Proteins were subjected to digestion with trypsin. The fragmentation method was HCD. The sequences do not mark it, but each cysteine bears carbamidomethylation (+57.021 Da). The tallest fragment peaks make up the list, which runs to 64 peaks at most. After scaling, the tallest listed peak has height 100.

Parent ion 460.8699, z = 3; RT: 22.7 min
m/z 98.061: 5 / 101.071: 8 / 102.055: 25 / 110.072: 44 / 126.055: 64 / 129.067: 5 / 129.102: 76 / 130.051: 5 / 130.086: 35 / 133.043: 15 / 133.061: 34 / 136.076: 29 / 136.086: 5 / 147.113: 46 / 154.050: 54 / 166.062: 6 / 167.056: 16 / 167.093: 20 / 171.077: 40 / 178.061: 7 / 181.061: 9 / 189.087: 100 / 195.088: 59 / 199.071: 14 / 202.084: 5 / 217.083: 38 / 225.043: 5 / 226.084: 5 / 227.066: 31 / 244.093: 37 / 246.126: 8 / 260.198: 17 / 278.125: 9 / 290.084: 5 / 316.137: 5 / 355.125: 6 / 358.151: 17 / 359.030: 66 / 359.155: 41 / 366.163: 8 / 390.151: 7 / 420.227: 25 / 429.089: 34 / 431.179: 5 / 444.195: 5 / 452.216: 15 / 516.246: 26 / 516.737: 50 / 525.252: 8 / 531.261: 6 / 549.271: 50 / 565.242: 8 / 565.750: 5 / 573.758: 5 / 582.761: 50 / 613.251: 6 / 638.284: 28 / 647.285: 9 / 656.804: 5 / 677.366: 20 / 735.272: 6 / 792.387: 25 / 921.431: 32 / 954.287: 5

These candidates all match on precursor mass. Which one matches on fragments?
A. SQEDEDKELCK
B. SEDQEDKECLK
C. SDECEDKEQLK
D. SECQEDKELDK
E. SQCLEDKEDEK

B, that is, SEDQEDKECLK.

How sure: 99%
Assignments: a2 (189.087), y1-H2O (129.102), y8-NH3(2+) (516.737), y9(2+) (582.761), y4 (549.271), y1 (147.113), b2 (217.083), internal-DQ (244.093), y1-NH3 (130.086), y7 (921.431), y10-H2O(2+) (638.284), y8-H2O(2+) (516.246), y6 (792.387), E immonium (102.055), y3 (420.227), y5 (677.366), y2 (260.198), C(cam) immonium (133.043), y7-H2O(2+) (452.216), b2-H2O (199.071), y10(2+) (647.285), y8(2+) (525.252), Q immonium (101.071), y4-H2O (531.261), y9-H2O(2+) (573.758)